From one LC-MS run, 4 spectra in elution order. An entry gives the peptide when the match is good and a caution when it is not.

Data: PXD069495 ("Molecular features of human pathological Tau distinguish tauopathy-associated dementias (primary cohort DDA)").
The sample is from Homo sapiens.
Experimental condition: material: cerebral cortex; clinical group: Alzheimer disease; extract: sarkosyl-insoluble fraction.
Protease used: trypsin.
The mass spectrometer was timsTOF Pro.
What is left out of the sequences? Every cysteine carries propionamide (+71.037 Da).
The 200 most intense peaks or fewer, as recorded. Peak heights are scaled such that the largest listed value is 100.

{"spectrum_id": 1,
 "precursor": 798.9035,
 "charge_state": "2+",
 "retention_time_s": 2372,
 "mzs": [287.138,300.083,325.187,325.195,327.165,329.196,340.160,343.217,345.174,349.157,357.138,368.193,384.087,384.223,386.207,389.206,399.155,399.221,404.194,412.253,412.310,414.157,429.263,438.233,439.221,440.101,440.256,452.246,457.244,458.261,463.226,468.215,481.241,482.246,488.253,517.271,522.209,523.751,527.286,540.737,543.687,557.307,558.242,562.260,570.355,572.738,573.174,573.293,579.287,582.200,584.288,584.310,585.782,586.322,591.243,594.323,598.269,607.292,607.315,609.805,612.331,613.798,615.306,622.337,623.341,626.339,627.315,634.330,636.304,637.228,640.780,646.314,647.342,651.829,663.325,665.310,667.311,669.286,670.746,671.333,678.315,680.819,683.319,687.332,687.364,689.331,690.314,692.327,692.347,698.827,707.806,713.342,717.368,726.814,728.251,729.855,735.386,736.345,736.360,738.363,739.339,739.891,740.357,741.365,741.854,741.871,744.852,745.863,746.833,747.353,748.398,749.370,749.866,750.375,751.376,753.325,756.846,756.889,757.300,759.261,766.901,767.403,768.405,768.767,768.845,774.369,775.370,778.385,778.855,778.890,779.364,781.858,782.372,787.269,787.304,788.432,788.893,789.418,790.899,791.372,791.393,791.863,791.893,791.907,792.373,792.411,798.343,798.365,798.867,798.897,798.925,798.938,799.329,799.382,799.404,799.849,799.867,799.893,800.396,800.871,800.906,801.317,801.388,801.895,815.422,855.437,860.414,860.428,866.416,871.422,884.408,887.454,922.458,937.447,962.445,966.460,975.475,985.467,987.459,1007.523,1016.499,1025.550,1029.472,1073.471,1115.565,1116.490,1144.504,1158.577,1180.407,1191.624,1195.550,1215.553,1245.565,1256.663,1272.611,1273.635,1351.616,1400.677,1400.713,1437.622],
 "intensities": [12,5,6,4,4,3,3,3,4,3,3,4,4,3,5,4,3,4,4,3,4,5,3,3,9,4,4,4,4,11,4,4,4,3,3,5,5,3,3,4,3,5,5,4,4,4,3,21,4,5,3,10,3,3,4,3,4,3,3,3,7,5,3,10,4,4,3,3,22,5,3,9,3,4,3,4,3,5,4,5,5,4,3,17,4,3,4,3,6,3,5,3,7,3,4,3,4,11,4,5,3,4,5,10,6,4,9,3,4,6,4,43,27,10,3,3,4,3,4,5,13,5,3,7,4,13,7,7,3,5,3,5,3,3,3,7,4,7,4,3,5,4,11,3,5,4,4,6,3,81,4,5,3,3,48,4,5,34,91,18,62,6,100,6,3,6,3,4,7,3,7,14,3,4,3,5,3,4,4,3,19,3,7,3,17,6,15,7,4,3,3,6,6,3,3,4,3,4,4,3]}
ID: VPQSSLTM[Oxidation]GQLYEK (0.35)
Precursor neutral mass: 1595.792 Da
Identified fragments:
325.187: b3
439.221: y3
481.241: b5-18
584.288: y10-18^2+
594.323: b6-18
612.331: b6
663.325: y5-17
692.327: y12-17^2+
717.368: y13-64^2+
740.357: y13-18^2+
749.370: y13^2+
749.866: y13^2+ 13C
750.375: y13^2+ 13C2
766.901: precursor-64^2+
767.403: precursor-64^2+ 13C
798.897: precursor^2+
860.414: b8
866.416: y7-18
884.408: y7
985.467: y8
1158.577: b11
1272.611: y11
1400.677: y12

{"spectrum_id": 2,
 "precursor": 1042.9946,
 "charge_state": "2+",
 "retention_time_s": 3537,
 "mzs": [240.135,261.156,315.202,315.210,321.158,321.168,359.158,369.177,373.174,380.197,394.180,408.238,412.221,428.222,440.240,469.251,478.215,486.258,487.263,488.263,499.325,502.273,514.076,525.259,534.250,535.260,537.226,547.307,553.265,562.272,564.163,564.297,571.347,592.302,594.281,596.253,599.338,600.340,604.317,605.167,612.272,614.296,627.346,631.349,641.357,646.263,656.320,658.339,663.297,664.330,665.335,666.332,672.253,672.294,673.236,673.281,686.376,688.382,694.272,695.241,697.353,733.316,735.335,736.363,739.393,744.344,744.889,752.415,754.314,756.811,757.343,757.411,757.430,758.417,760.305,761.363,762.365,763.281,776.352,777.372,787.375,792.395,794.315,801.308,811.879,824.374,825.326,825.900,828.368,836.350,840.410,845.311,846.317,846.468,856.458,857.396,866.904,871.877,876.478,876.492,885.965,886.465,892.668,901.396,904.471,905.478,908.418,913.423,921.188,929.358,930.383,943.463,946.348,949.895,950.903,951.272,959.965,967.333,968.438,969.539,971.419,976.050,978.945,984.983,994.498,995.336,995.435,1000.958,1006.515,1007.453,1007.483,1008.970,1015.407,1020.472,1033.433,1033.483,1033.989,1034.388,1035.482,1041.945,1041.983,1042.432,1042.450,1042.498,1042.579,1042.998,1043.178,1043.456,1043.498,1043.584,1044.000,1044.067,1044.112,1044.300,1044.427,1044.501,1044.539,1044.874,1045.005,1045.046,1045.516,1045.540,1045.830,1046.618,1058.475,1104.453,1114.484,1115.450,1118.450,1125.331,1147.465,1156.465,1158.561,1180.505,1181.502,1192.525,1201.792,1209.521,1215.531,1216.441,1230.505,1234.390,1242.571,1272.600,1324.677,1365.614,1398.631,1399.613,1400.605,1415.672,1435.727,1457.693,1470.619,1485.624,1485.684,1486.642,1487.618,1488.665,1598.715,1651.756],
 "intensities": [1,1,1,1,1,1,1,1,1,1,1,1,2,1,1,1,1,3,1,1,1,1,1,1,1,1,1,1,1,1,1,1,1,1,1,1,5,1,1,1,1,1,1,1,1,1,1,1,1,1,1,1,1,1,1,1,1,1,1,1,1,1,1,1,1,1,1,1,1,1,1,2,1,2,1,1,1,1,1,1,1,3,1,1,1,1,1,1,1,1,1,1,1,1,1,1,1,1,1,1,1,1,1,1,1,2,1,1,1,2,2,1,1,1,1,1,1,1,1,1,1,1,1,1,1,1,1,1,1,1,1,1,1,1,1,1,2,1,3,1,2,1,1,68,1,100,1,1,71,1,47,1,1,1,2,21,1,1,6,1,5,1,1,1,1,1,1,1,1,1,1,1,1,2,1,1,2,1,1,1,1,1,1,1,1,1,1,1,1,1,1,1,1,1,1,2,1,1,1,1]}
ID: KEDLISAFGTDDQTEICK selected as M+1 (0.50)
Precursor neutral mass: 2083.975 Da (M+1 peak)
Identified fragments:
240.135: b2-18
321.158: y2
359.158: QTE internal
373.174: b3
486.258: b4
487.263: b4 13C
488.263: b4 13C2
571.347: a5
599.338: b5
600.340: b5 13C
664.330: y5
665.335: y5 13C
686.376: b6
739.393: b7-18
757.411: b7
758.417: b7 13C
761.363: b14^2+
792.395: y6
904.471: b8
905.478: b8 13C
1033.483: precursor-18^2+
1033.989: precursor-17^2+
1042.498: precursor^2+
1042.998: precursor^2+ 13C
1043.498: precursor^2+ 13C2
1044.000: precursor^2+ 13C3
1180.505: y10
1181.502: y10 13C
1398.631: y12
1485.684: y13
1598.715: y14

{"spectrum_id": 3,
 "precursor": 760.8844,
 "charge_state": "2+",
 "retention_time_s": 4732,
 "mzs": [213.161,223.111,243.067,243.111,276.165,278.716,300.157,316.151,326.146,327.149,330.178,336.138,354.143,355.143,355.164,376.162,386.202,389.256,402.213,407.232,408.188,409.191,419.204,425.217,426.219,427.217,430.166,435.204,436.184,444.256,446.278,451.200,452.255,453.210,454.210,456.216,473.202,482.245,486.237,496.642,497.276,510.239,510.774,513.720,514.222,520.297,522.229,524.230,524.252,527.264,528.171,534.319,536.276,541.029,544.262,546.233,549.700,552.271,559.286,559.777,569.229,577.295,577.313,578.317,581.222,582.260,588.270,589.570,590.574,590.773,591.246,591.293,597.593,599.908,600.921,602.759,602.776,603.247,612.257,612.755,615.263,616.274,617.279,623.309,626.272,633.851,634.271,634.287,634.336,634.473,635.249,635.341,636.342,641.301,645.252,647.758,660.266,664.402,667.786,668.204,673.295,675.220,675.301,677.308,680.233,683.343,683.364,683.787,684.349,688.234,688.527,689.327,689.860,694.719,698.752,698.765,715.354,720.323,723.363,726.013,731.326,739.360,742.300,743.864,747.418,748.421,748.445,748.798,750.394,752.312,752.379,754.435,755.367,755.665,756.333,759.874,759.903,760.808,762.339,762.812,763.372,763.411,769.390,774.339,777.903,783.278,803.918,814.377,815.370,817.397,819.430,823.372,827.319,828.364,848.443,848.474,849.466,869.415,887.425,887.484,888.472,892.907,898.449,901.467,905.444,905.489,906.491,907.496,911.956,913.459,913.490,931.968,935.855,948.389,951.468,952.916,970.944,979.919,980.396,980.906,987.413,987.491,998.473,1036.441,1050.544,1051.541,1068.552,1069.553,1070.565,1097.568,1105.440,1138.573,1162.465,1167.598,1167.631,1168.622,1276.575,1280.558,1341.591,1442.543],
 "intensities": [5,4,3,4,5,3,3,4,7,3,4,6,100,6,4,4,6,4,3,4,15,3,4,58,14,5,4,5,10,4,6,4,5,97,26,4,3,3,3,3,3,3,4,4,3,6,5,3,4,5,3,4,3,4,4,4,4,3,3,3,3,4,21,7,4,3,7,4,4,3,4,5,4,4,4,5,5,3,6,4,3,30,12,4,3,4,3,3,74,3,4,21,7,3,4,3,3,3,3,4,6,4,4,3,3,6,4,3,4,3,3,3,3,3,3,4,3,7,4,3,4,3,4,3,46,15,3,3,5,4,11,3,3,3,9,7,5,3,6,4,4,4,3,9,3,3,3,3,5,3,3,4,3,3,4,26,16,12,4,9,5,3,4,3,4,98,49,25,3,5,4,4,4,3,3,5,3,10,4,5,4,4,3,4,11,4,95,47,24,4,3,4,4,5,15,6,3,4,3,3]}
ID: [Glu->pyro-Glu]-EGGQVYGTLGGMLTR (0.70)
Precursor neutral mass: 1519.754 Da
Identified fragments:
243.111: GGQ internal
276.165: y2
326.146: a4
327.149: a4 13C
354.143: b4
355.143: b4 13C
389.256: y3
425.217: a5
426.219: a5 13C
435.204: b5-18
436.184: b5-17
453.210: b5
454.210: b5 13C
520.297: y4
577.313: y5
578.317: y5 13C
616.274: b6
617.279: b6 13C
634.336: y6
635.341: y6 13C
636.342: y6 13C2
673.295: b7
747.418: y7
748.421: y7 13C
752.379: precursor-17^2+
756.333: b8-18
774.339: b8
848.474: y8
869.415: b9-18
887.425: b9
887.484: y9-18
888.472: y9-17
905.489: y9
906.491: y9 13C
907.496: y9 13C2
1050.544: y10-18
1051.541: y10-18 13C
1068.552: y10
1069.553: y10 13C
1070.565: y10 13C2
1167.631: y11

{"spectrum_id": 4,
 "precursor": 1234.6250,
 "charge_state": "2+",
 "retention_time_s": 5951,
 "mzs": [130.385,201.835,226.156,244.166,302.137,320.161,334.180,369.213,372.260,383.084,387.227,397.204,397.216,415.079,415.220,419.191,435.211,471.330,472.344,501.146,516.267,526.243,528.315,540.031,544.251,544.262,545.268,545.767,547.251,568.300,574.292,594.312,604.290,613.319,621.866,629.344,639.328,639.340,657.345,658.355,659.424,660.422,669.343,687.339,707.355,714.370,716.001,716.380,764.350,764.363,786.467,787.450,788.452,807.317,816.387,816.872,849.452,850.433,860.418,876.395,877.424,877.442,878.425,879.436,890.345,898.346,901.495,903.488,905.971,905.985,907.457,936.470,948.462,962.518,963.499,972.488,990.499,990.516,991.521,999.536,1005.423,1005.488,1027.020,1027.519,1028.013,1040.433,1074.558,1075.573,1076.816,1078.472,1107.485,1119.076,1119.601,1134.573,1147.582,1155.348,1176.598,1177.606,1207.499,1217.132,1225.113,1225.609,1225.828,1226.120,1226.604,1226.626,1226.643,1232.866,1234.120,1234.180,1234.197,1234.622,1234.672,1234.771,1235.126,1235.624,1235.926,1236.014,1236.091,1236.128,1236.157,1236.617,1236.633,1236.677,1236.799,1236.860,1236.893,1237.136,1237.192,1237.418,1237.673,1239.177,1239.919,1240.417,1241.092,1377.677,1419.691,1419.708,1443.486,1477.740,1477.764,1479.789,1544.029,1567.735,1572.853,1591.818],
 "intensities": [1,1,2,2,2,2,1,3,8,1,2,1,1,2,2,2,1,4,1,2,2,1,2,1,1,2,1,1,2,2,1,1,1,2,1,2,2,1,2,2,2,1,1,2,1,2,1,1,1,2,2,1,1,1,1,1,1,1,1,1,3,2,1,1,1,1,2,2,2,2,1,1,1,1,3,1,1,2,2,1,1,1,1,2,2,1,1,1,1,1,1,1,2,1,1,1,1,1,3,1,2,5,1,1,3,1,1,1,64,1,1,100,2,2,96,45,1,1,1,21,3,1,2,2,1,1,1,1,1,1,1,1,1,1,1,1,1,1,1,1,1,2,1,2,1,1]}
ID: ETAIELGYLTAEQFDEWVKPK selected as M+1 (0.90)
Elemental formula: C114H171N25O36 | Monoisotopic mass: 2466.2319 Da | Source protein: Fumarate hydratase, mitochondrial (FH, P07954) | Precursor neutral mass: 2467.235 Da (M+1 peak)
Identified fragments:
226.156: y2-18
244.166: y2
302.137: b3
334.180: LGY internal
372.260: y3
387.227: a4
397.204: b4-18
415.220: b4
471.330: y4
516.267: a5
526.243: b5-18
544.262: b5
545.268: b5 13C
639.340: b6-18
657.345: b6
714.370: b7
786.467: y6
877.424: b8
877.442: y14^2+
878.425: b8 13C
879.436: b8 13C2
901.495: y7
905.971: y15^2+
962.518: a9
972.488: b9-18
990.516: b9
991.521: b9 13C
1027.020: y17^2+
1027.519: y17^2+ 13C
1028.013: y17^2+ 13C2
1074.558: y18-18^2+
1119.076: y19^2+
1176.598: y9
1177.606: y9 13C
1225.113: precursor-18^2+
1225.609: precursor-17^2+
1226.120: precursor-17^2+ 13C
1226.626: precursor-17^2+ 13C2
1234.120: precursor^2+
1234.622: precursor^2+ 13C
1235.126: precursor^2+ 13C2
1235.624: precursor^2+ 13C3
1419.708: b13
1477.740: y12